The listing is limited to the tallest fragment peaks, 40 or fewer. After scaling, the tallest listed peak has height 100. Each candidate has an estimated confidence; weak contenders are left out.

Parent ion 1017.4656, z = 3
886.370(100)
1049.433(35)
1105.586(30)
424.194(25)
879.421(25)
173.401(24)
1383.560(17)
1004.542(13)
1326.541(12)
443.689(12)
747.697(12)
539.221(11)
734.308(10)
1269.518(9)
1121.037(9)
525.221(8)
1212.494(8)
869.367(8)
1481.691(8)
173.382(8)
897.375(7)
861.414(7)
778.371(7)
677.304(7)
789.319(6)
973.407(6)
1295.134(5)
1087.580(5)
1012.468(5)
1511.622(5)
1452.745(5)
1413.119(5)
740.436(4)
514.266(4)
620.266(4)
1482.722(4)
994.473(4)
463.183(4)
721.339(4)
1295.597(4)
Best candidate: LLPPFATTYTPSYSGAGGGYYPSYDPNGH
Assignment confidence: 99%
Monoisotopic mass: 3049.3770 Da | Share of listed intensity explained: 66% | Backbone bonds with an ion: 14 of 28 | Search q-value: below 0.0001 | Protein match: cytochrome-c oxidase (ctaC2, A0A0D8FR91) | Precursor neutral mass: 3049.375 Da | Peptide ends: one end was not made by the enzyme
Identified fragments: [(886.370, "y(8)"), (1049.433, "y(9)"), (1105.586, "b(10)"), (424.194, "y(4)"), (1383.560, "y(13)"), (1004.542, "b(9)"), (1326.541, "y(12)"), (443.689, "y(8)++"), (539.221, "y(5)"), (1269.518, "y(11)"), (525.221, "y(9)++"), (1212.494, "y(10)"), (789.319, "y(7)"), (973.407, "y(19)++"), (1087.580, "b(10)-H2O"), (1511.622, "y(15)"), (1452.745, "b(13)"), (740.436, "b(7)"), (514.266, "internal PPFAT"), (463.183, "internal PSYD")]

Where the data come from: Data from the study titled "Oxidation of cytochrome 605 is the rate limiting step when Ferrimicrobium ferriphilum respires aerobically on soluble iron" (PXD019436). Sampled organism(s): Ferrimicrobium acidiphilum DSM 19497. Sample conditions: run type: fraction series; strain: DSM 19497; material: cells; fraction: basic reverse phase fraction 04. The proteins were cleaved with trypsin. Instrument used: Orbitrap Fusion. Fragmentation used: HCD.